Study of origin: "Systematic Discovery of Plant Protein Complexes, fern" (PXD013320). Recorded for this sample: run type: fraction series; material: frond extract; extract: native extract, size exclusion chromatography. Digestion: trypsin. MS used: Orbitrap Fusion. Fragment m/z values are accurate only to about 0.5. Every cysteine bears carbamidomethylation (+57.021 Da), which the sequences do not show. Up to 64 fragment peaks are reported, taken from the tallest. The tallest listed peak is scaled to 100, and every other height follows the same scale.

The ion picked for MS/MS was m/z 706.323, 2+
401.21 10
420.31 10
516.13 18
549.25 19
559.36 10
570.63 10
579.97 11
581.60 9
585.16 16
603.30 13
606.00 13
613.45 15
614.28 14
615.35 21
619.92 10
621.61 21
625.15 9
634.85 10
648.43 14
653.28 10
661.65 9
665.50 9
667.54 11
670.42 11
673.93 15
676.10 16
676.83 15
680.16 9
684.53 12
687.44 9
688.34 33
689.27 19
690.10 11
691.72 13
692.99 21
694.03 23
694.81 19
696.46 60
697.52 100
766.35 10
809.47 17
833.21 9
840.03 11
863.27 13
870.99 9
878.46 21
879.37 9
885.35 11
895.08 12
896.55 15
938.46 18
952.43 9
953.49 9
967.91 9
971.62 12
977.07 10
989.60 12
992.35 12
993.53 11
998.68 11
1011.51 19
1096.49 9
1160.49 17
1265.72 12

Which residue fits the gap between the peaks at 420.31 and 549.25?
They sit 128.94 apart, and that matches glutamate (E) (residue mass 129.04).

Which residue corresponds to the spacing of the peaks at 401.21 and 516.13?
Observed 114.92, residue mass 115.03, matched to aspartate (D).

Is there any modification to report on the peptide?
Yes. Mods: cyclisation to pyroglutamate on the N-terminus and oxidation on M4.

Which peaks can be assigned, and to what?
[(420.31, "y4"), (549.25, "y5"), (696.46, "y6"), (809.47, "y7"), (896.55, "y8"), (1011.51, "y9"), (579.97, "y10^2+"), (615.35, "y11^2+"), (401.21, "b4"), (516.13, "b5"), (603.30, "b6"), (863.27, "b8"), (992.35, "b9"), (1265.72, "b12"), (585.16, "b6-18"), (1160.49, "b11-18"), (688.34, "a7"), (697.52, "p-18^2+")]

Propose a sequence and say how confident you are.
[Gln->pyro-Glu]-QAAM[Oxidation]DSLFESVSK (99%)

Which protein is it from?
Pesticidal crystal protein domain-containing protein (KP509_03G009700, A0A8T2V4X4), residues 56 to 68; it is shared, with other genes numbering 4.

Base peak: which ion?
The ion observed at m/z 697.52 is p-18^2+. It represents the whole peptide after loss of water.